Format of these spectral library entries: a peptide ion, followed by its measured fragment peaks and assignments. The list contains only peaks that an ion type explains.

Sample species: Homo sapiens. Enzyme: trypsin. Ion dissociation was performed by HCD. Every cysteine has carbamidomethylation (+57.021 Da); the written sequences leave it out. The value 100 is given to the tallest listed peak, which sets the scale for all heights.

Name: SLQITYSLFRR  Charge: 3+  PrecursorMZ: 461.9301
	mass=112.087; height=2; ann=R-NH3 immonium
	mass=120.081; height=2; ann=F immonium
	mass=136.076; height=7; ann=Y immonium
	mass=173.129; height=95; ann=a2
	mass=175.119; height=15; ann=y1
	mass=187.144; height=2; ann=internal IT-CO
	mass=197.129; height=10; ann=internal IT-H2O
	mass=201.123; height=14; ann=b2
	mass=214.155; height=10; ann=internal LQ-CO
	mass=215.139; height=1; ann=internal IT
	mass=242.150; height=5; ann=internal LQ
	mass=329.183; height=4; ann=b3
	mass=339.706; height=6; ann=y5 2+
	mass=343.197; height=1; ann=internal QIT
	mass=352.150; height=1; ann=internal TYS
	mass=421.238; height=12; ann=y6 2+
	mass=471.761; height=45; ann=y7 2+
	mass=478.288; height=2; ann=y3
	mass=519.294; height=2; ann=y8-H2O 2+
	mass=528.304; height=54; ann=y8 2+
	mass=574.342; height=3; ann=y4-NH3
	mass=583.328; height=17; ann=y9-H2O 2+
	mass=583.822; height=47; ann=y9-NH3 2+
	mass=592.333; height=100; ann=y9 2+
	mass=648.877; height=2; ann=y10 2+
	mass=649.380; height=3; ann=y10 2+ 13C
	mass=661.379; height=12; ann=y5-NH3
	mass=678.409; height=3; ann=y5
	mass=824.442; height=6; ann=y6-NH3
	mass=841.469; height=3; ann=y6
	mass=925.489; height=9; ann=y7-NH3
	mass=942.520; height=5; ann=y7
Match probability: 99%